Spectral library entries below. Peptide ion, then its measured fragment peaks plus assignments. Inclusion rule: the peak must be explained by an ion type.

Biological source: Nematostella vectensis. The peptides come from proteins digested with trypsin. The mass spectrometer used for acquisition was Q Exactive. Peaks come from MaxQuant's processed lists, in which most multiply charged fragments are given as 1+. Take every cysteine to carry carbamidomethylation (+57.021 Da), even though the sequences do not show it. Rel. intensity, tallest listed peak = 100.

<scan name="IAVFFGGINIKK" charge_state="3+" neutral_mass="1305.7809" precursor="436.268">
<Mz>101.11 120.08 129.10 130.09 143.12 147.11 157.13 171.11 185.13 200.14 205.10 219.15 228.13 242.19 247.14 267.15 275.21 284.20 295.14 318.18 342.18 375.20 388.29 485.31 502.33 672.44 729.46 876.53 1023.59 1122.67 1193.71</Mz>
<int>2 100 34 11 18 17 29 11 30 48 2 24 14 3 12 25 9 4 5 5 3 4 3 2 7 8 49 51 30 3 3</int>
<label>"imm. K" "imm. F" "y1-H2O" "y1-NH3" "internal-AV-CO" "y1" "a2" "internal-AV" "b2" "internal-IN-CO" "internal-FG" "internal-VF-CO" "internal-IN" "internal-IK" "internal-VF" "internal-FF-CO" "y2" "b3" "internal-FF" "internal-AVF" "internal-GGIN" "internal-FGGI" "y3" "y4-NH3" "y4" "y6" "y7" "y8" "y9" "y10" "y11"</label>
</scan>
Probability: 99%